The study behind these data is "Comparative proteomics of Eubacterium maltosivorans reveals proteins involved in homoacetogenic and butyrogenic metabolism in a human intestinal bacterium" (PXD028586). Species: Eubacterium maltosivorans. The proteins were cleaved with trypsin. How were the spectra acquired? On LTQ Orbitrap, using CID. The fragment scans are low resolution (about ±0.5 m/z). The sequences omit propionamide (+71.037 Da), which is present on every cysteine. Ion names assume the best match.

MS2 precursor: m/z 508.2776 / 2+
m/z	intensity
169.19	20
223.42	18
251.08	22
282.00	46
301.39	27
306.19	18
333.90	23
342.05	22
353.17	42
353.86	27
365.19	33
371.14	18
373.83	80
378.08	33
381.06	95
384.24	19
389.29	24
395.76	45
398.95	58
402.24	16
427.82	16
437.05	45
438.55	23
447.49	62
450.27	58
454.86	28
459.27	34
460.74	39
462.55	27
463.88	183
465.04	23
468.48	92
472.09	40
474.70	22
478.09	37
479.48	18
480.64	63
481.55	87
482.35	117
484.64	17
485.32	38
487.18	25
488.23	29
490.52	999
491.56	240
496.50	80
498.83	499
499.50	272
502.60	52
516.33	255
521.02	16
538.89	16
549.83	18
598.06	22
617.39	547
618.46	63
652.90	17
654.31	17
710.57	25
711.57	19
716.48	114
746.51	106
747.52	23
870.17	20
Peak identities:
m/z 301.39: y3
m/z 459.27: y5
m/z 516.33: y6
m/z 617.39: y7
m/z 716.48: y8
m/z 169.19: b2-H2O
m/z 381.06: b4-H2O
m/z 482.35: b5-H2O
m/z 498.83: prec-H2O^2+
m/z 618.46: y7 iso1
Matches:
* EGLVTGGTGPK (firm)
PTMs: none
Chemical formula: C43H74N12O16
Calculated mass: 1014.5346 Da
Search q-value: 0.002
From protein: (4Fe-4S)-binding protein (CPZ25_012140, A0A4P9CB53)
Protein positions: 84-94
Measured neutral mass: 1014.541 Da